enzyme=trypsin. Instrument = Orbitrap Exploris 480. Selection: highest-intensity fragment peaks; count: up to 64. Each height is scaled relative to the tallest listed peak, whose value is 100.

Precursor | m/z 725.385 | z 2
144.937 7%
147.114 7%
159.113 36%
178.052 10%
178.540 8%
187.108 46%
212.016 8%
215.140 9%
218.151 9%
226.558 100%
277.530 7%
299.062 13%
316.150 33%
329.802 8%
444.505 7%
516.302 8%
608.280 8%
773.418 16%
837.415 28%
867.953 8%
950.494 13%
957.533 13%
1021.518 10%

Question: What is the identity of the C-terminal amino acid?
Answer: Lysine, symbol K.

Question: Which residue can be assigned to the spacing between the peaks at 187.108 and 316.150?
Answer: The difference is 129.042, which corresponds to glutamate (E), residue mass 129.043.

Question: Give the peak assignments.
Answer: 147.11 (y1) | 218.15 (y2) | 837.42 (y8) | 950.49 (y9) | 1021.52 (y10) | 187.11 (b2) | 316.15 (b3) | 773.42 (y8-64) | 957.53 (y10-64) | 159.11 (a2)

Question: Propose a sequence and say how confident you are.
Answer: SVELAISSM(+15.99)ANLAK
How sure: almost certain

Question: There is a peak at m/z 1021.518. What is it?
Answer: The identity of the m/z 1021.518 peak is y10: the last 10 residues (AISSMANLAK), charge 1+.

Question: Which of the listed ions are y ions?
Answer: y1, y2, y8, y9 and y10.

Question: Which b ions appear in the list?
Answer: b2 and b3.